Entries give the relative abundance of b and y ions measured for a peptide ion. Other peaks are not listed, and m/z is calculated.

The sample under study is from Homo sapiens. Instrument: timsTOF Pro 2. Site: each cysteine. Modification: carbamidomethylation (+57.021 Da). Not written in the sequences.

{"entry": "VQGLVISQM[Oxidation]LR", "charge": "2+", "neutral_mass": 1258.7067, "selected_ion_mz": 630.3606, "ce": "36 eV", "mz_values": [1032.587, 975.566, 862.482, 763.413, 650.329, 610.392, 563.297, 497.308, 398.240, 285.156], "intensity_values": [669, 358, 950, 999, 295, 530, 270, 287, 865, 240], "annotation": ["y9", "y8", "y7", "y6", "y5", "b6", "y4", "b5", "b4", "b3"]}

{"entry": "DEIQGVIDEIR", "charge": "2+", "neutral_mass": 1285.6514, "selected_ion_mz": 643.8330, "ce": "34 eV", "mz_values": [929.505, 801.446, 744.425, 645.357, 532.273, 486.219, 358.161, 245.077], "intensity_values": [405, 707, 632, 324, 756, 583, 551, 999], "annotation": ["y8", "y7", "y6", "y5", "y4", "b4", "b3", "b2"]}

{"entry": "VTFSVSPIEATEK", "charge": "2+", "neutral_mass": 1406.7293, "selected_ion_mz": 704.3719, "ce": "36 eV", "mz_values": [1207.620, 1060.552, 973.520, 874.452, 831.461, 787.420, 718.377, 621.324, 534.292, 448.240, 435.224, 348.192], "intensity_values": [500, 835, 821, 568, 643, 164, 294, 376, 424, 75, 999, 992], "annotation": ["y11", "y10", "y9", "y8", "b8", "y7", "b7", "b6", "b5", "y4", "b4", "b3"]}

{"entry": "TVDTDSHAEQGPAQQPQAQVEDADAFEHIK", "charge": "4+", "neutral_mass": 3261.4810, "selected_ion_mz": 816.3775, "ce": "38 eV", "mz_values": [1309.566, 1174.537, 1141.476, 1090.024, 1084.454, 1045.495, 1012.987, 956.396, 931.419, 859.431, 849.410, 827.353, 783.345, 736.854, 673.367, 655.286, 619.257, 571.241, 526.298, 417.198, 414.180, 397.256, 337.187, 316.150], "intensity_values": [220, 206, 418, 404, 566, 188, 404, 458, 375, 227, 754, 447, 534, 494, 574, 725, 617, 800, 375, 202, 588, 999, 782, 577], "annotation": ["b13", "y10", "b11", "y20++", "b10", "y9", "y18++", "b9", "b18++", "y7", "y15++", "b8", "b15++", "y13++", "y5", "b13++", "b6", "b11++", "y4", "b4", "b8++", "y3", "y5++", "b3"]}

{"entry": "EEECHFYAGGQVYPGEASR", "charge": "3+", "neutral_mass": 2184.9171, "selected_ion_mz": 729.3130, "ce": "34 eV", "mz_values": [1407.563, 1308.495, 1180.436, 1123.415, 1120.538, 1066.393, 1006.495, 995.356, 878.437, 832.293, 779.368, 704.285, 685.225, 654.751, 616.305, 562.211, 548.166, 519.252, 498.182, 462.231, 390.188, 333.188, 308.656], "intensity_values": [107, 216, 146, 186, 148, 261, 201, 93, 282, 158, 389, 211, 168, 361, 999, 160, 178, 204, 158, 149, 401, 172, 298], "annotation": ["b12", "b11", "b10", "b9", "y11", "b8", "y9", "b7", "y8", "b6", "y7", "b12++", "b5", "b11++", "y6", "b9++", "b4", "y5", "b7++", "y4", "y7++", "y3", "y6++"]}

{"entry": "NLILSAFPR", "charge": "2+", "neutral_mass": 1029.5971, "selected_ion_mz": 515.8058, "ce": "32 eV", "mz_values": [916.561, 803.477, 690.393, 612.372, 577.309, 490.277, 419.240, 341.218, 272.172, 228.134], "intensity_values": [42, 683, 999, 67, 535, 149, 111, 153, 71, 150], "annotation": ["y8", "y7", "y6", "b6", "y5", "y4", "y3", "b3", "y2", "b2"]}

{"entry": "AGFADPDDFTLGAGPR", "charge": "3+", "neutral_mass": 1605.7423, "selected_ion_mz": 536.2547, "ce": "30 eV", "mz_values": [1037.421, 789.305, 674.278, 671.383, 573.283, 570.336, 457.252, 409.730, 400.230, 329.193, 276.134], "intensity_values": [170, 258, 320, 204, 456, 252, 388, 999, 773, 212, 507], "annotation": ["b10", "b8", "b7", "y7", "y11++", "y6", "y5", "y8++", "y4", "y3", "b3"]}

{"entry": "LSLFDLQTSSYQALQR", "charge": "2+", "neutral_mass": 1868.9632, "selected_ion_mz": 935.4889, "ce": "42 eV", "mz_values": [1454.716, 1383.679, 1294.675, 1181.591, 1092.557, 1053.532, 952.485, 918.493, 865.453, 817.445, 778.421, 689.387, 615.357, 576.303, 487.299, 461.276, 416.262, 314.207, 303.178], "intensity_values": [212, 434, 114, 241, 304, 168, 380, 412, 263, 346, 282, 999, 384, 317, 390, 453, 517, 339, 228], "annotation": ["b13", "b12", "y11", "y10", "b10", "y9", "y8", "b8", "y7", "b7", "y6", "b6", "y5", "b5", "y4", "b4", "y3", "b3", "y2"]}

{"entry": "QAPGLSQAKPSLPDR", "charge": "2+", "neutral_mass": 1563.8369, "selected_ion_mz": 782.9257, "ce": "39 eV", "mz_values": [1365.749, 1268.696, 1178.653, 1098.590, 1011.558, 883.500, 881.484, 753.389, 684.367, 387.199, 297.156, 200.103], "intensity_values": [415, 434, 766, 490, 528, 691, 691, 521, 817, 415, 773, 999], "annotation": ["y13", "y12", "b12", "y10", "y9", "y8", "b9", "b8", "y6", "y3", "b3", "b2"]}

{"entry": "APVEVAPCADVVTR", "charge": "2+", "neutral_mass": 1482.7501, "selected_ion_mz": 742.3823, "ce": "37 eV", "mz_values": [1315.667, 1216.599, 1087.556, 988.488, 917.451, 895.434, 820.398, 664.366, 660.367, 567.314, 496.277, 474.303, 397.208, 375.235, 268.166], "intensity_values": [323, 160, 349, 658, 810, 420, 505, 475, 249, 999, 836, 423, 858, 178, 553], "annotation": ["y12", "y11", "y10", "y9", "y8", "b9", "y7", "b7", "y6", "b6", "b5", "y4", "b4", "y3", "b3"]}

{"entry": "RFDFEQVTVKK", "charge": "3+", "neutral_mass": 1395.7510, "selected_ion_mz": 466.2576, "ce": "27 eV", "mz_values": [831.493, 823.373, 702.451, 695.315, 574.392, 566.272, 475.324, 419.204, 348.161, 304.177, 275.208], "intensity_values": [69, 267, 420, 260, 185, 999, 675, 188, 423, 339, 403], "annotation": ["y7", "b6", "y6", "b5", "y5", "b4", "y4", "b3", "b5++", "b2", "y2"]}

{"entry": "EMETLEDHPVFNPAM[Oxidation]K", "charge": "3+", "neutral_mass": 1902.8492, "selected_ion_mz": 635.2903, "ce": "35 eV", "mz_values": [1181.514, 1171.556, 1056.530, 919.471, 887.911, 822.418, 822.390, 757.869, 733.307, 723.349, 707.345, 650.803, 586.282, 576.281, 528.768, 491.181, 462.238, 460.239, 365.185, 294.148], "intensity_values": [428, 212, 180, 508, 317, 161, 849, 374, 209, 825, 999, 368, 335, 452, 649, 353, 493, 431, 281, 30], "annotation": ["b10", "y10", "y9", "y8", "y15++", "y7", "y14++", "y13++", "b6", "y6", "y12++", "y11++", "y10++", "y5", "y9++", "b4", "y4", "y8++", "y3", "y2"]}

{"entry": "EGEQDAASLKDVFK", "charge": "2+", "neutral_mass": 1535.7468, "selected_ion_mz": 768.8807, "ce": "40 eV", "mz_values": [1390.649, 1243.580, 1221.647, 1093.589, 1029.485, 978.562, 907.525, 836.488, 749.456, 701.274, 636.372, 630.237, 559.199, 508.277, 444.173, 393.250, 294.181], "intensity_values": [322, 279, 264, 236, 567, 334, 147, 999, 169, 233, 224, 34, 306, 754, 325, 337, 374], "annotation": ["b13", "b12", "y11", "y10", "b10", "y9", "y8", "y7", "y6", "b7", "y5", "b6", "b5", "y4", "b4", "y3", "y2"]}

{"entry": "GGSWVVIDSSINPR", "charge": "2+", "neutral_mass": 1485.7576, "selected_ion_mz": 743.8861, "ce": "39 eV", "mz_values": [1312.653, 1285.690, 1215.600, 1101.557, 1099.611, 1000.542, 988.473, 901.474, 901.441, 814.409, 788.390, 699.382, 673.363, 586.331, 586.298, 499.299, 487.230, 388.162, 386.215, 272.172], "intensity_values": [16, 39, 40, 45, 212, 921, 39, 999, 42, 34, 703, 215, 627, 121, 350, 158, 466, 312, 192, 100], "annotation": ["b13", "y11", "b12", "b11", "y10", "y9", "b10", "y8", "b9", "b8", "y7", "b7", "y6", "y5", "b6", "y4", "b5", "b4", "y3", "y2"]}